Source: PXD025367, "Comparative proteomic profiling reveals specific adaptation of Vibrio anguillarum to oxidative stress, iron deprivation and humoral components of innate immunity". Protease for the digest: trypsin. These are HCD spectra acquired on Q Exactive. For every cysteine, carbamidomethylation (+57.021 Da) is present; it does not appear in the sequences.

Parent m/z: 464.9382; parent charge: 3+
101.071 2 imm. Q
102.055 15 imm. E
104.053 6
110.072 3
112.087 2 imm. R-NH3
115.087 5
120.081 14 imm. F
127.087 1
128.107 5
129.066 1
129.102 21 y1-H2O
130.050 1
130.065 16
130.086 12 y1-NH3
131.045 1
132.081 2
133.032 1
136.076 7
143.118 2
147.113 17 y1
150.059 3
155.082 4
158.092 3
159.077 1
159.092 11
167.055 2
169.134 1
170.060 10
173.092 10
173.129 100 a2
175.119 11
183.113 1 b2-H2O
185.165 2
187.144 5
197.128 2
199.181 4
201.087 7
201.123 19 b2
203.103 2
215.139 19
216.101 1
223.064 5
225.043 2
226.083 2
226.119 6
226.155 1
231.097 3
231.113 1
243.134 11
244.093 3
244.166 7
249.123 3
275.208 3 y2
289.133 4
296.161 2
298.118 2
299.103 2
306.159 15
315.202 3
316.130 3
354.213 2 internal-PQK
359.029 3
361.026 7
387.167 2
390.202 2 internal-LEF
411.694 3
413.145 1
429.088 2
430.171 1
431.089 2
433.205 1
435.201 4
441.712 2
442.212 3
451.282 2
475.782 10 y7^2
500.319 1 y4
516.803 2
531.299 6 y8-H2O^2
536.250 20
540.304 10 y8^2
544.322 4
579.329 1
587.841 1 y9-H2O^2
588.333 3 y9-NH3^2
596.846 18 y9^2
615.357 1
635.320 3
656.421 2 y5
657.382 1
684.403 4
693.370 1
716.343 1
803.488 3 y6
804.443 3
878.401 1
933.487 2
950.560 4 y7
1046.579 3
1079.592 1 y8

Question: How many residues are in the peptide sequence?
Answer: Residues: 11.

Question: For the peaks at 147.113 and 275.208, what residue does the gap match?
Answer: They sit 128.095 apart, and that matches lysine (K) (residue mass 128.095).

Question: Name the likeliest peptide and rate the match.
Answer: SLLEFFRPQKK
Match confidence: 99%
Could also be: nothing close

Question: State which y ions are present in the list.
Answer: y1, y2, y4, y5, y6, y7, y8 and y9.

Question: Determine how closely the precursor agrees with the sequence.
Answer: The computed m/z is 464.9381; the error is therefore +0.2 ppm.